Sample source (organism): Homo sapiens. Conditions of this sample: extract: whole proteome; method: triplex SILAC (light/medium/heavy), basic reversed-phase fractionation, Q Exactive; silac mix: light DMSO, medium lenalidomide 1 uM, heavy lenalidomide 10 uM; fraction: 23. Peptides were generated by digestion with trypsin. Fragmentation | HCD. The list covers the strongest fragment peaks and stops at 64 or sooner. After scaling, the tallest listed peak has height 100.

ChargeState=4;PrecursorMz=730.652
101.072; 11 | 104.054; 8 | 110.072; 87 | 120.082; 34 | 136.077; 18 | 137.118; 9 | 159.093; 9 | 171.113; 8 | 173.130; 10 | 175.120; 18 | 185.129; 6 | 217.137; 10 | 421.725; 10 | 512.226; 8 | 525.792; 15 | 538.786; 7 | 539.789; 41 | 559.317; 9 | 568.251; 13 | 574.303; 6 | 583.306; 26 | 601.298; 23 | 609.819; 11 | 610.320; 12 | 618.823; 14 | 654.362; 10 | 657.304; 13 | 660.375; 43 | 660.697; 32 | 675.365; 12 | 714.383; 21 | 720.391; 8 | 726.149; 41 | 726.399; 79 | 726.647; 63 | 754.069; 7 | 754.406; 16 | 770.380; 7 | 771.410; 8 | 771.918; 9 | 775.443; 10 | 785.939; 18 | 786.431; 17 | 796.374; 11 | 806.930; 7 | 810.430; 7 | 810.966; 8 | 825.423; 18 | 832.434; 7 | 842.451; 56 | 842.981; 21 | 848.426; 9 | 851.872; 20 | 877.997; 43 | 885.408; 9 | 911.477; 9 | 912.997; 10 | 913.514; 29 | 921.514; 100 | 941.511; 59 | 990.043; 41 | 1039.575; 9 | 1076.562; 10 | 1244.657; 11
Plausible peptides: {"VRESELQVHSALLGRPAPFGDVC(+57.02)LLR": 0.99}
Modified residues: carbamidomethylation on C23 | Theoretical neutral mass: 2918.5549 Da | Cleavages seen: 14 of 25 | Protein: Centrosomal protein of 85 kDa (CEP85, Q6P2H3) | Residues: 358-383 | Organism: Homo sapiens | Precursor neutral mass: 2918.579 Da
Peaks accounted for:
101.072; 11 immonium Q | 104.054; 8 ? | 110.072; 87 immonium H | 120.082; 34 immonium F | 136.077; 18 ? | 137.118; 9 ? | 159.093; 9 ? | 171.113; 8 int. LG | 173.130; 10 ? | 175.120; 18 y1 | 185.129; 6 int. AL | 217.137; 10 ? | 421.725; 10 b7++ | 512.226; 8 ? | 525.792; 15 ? | 538.786; 7 y9++ | 539.789; 41 b9++ | 559.317; 9 b15+++ | 568.251; 13 ? | 574.303; 6 y10++ | 583.306; 26 b10++ | 601.298; 23 b5 | 609.819; 11 b11-H2O++ | 610.320; 12 b11-H2O++ isotope | 618.823; 14 b11++ | 654.362; 10 ? | 657.304; 13 ? | 660.375; 43 ? | 660.697; 32 ? | 675.365; 12 b12++ | 714.383; 21 b6 | 720.391; 8 y13-H2O++ | 726.149; 41 parent-H2O++++ | 726.399; 79 parent-NH3++++ | 726.647; 63 parent-NH3++++ isotope | 754.069; 7 b21+++ | 754.406; 16 b21+++ isotope | 770.380; 7 ? | 771.410; 8 ? | 771.918; 9 ? | 775.443; 10 ? | 785.939; 18 y14++ | 786.431; 17 ? | 796.374; 11 ? | 806.930; 7 ? | 810.430; 7 ? | 810.966; 8 ? | 825.423; 18 b7-NH3 | 832.434; 7 y7 | 842.451; 56 b7 | 842.981; 21 ? | 848.426; 9 ? | 851.872; 20 ? | 877.997; 43 y16++ | 885.408; 9 ? | 911.477; 9 ? | 912.997; 10 y17-NH3++ | 913.514; 29 b17-H2O++ | 921.514; 100 y17++ | 941.511; 59 b8 | 990.043; 41 y18++ | 1039.575; 9 y19++ | 1076.562; 10 y9 | 1244.657; 11 y11